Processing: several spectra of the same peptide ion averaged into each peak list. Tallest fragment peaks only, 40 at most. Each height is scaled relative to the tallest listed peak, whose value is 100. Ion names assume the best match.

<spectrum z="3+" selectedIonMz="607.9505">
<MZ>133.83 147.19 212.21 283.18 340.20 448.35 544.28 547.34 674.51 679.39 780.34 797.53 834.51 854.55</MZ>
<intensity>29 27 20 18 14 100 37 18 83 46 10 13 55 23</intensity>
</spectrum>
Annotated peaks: 448.35 -> y3, 674.51 -> y5, 834.51 -> y6, 679.39 -> b7, 854.55 -> y15^2+, 212.21 -> b2, 547.34 -> b5-H2O, 283.18 -> b5^2+, 340.20 -> b7^2+
Interpretation: NPESHGGPPDC(cam)ILLC(cam)R [0.90]
Formula: C75H120N24O25S2
Matched intensity: 77%

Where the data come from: Sample species: Zea mays. Peptide fragmentation: HCD. Expect fragment mass errors of up to 0.5 m/z.